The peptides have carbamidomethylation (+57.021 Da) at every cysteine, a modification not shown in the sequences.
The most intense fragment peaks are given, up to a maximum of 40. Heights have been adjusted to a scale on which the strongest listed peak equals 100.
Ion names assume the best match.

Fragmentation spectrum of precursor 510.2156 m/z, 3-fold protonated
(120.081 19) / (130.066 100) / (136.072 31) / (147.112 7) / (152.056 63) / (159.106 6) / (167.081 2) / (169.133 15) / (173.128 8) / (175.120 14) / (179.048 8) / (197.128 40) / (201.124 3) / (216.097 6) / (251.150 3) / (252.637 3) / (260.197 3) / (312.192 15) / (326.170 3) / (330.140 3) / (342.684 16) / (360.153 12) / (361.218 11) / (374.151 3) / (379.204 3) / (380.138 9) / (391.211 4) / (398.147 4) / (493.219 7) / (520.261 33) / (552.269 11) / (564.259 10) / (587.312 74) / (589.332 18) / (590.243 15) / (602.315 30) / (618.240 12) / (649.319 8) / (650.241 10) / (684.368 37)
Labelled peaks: 175.120 (y1 +R), 361.218 (y3 +VS), 587.312 (y5 +PE), 684.368 (y6 +P), 342.684 (y6^2), 391.211 (y7^2 +P), 650.241 (b5-98), 374.151 (b6-98^2), 326.170 (internal PEV)
Rank 1: ARS[+79.9663]WS[+79.9663]PPPEVSR, probability 0.90
Modifications: phosphorylation on S3 and phosphorylation on S5; Calculated mass: 1527.6273 Da; Precursor error: -1.5 ppm; Protein match: Acetyl-coenzyme A synthetase, cytoplasmic (ACSS2, Q9NR19); Organism: Homo sapiens; Neutral mass: 1527.625 Da

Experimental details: The sample was taken from Homo sapiens. Sample details: material: cancer cell line. Protease used: trypsin. Measured on Q Exactive Plus.